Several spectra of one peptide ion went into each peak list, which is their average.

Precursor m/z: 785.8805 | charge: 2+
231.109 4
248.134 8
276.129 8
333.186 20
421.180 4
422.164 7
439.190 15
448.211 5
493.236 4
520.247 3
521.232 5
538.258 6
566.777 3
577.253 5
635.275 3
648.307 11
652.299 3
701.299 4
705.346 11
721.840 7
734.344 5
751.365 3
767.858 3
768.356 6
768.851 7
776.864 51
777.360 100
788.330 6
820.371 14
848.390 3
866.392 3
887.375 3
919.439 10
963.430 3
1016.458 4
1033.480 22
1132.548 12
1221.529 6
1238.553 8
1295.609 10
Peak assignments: [(333.186, "y2"), (448.211, "y3"), (577.253, "y4"), (705.346, "y5"), (820.371, "y6"), (919.439, "y7"), (1033.480, "y8"), (1132.548, "y9"), (566.777, "y9 2+"), (1295.609, "y10"), (648.307, "y10 2+"), (721.840, "y11 2+"), (276.129, "b2"), (439.190, "b3"), (538.258, "b4"), (652.299, "b5"), (751.365, "b6"), (866.392, "b7"), (1238.553, "b10"), (1016.458, "y8-NH3"), (421.180, "b3-H2O"), (422.164, "b3-NH3"), (520.247, "b4-H2O"), (521.232, "b4-NH3"), (635.275, "b5-NH3"), (734.344, "b6-NH3"), (1221.529, "b10-NH3"), (248.134, "a2"), (776.864, "prec-H2O 2+"), (777.360, "prec-NH3 2+")]
ID: QFYVNVDKEDWK
Match confidence: 99%
Lower-ranked matches: nothing close
Chemical formula: C73H103N17O22
Calculated mass: 1569.7464 Da
Share of listed intensity explained: 90%

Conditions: Species of origin: Zea mays. Fragmented by CID.